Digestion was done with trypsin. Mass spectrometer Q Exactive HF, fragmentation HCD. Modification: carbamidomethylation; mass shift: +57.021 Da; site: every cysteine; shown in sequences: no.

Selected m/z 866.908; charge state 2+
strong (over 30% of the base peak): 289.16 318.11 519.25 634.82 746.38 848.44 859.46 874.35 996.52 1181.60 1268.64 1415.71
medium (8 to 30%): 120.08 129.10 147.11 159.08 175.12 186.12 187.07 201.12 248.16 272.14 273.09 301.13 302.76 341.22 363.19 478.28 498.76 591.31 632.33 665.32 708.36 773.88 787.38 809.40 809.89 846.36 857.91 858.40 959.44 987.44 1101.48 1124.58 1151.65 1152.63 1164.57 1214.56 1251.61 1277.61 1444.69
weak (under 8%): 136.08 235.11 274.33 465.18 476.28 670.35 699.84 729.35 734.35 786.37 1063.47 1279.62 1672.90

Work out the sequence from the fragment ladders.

From precursor m/z 866.908 and charge 2+, the neutral mass comes to 1731.801 Da.

Take water plus a proton (19.018) as the start and read the y series from the C-terminus:
y1 175.12: +156.10 = R
y2 289.16: +114.04 = N
y4 519.25: +230.09 = possibly E + T, or M + V (order not shown)
y5 632.33: +113.08 = L/I
y6 746.38: +114.05 = N
y7 859.46: +113.08 = L/I
y8 996.52: +137.06 = H
y9 1124.58: +128.06 = Q
y10 1181.60: +57.02 = G
y11 1268.64: +87.04 = S
y12 1415.71: +147.07 = F
What is left from the last y ion to MH+: 317.10 = an unresolved gap

For the b series, read from the N-terminus and start from a proton (1.007):
b(n) 187.07: +186.06 = possibly W, or A + D, or E + G (order not shown)
b(n) 318.11: +131.04 = M
b(n) 465.18: +147.07 = F
b(n) 874.35: +409.17 = an unresolved gap
b(n) 987.44: +113.09 = L/I
b(n) 1101.48: +114.04 = N
b(n) 1214.56: +113.08 = L/I

That gives [186.06 Da]MFSGQHLNL[230.09 Da]NR; these steps do not settle the rest. L stands for leucine or isoleucine, which have the same mass.

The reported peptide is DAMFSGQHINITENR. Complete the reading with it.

Gap 186.06 -> DA (186.064)
Gap 230.09 -> TE (230.090)
Its calculated mass is 1731.800 Da, and the precursor gives 1731.801.

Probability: 99%
Ion assignments: imm. F 120.08 | a2 159.08 | y1 175.12 | b2 187.07 | internal-FS 235.11 | y2-NH3 272.14 | y2 289.16 | b3 318.11 | internal-INI 341.22 | b4 465.18 | internal-HINI 478.28 | y8++ 498.76 | y4 519.25 | y10++ 591.31 | y5 632.33 | y11++ 634.82 | y12-NH3++ 699.84 | y12++ 708.36 | y6-NH3 729.35 | y6 746.38 | y13++ 773.88 | y14++ 809.40 | parent-H2O++ 857.91 | parent-NH3++ 858.40 | y7 859.46 | b8 874.35 | a9 959.44 | b9 987.44 | y8 996.52 | b10 1101.48 | y9 1124.58 | y10-NH3 1164.57 | y10 1181.60 | b11 1214.56 | y11-NH3 1251.61 | y11 1268.64 | y12 1415.71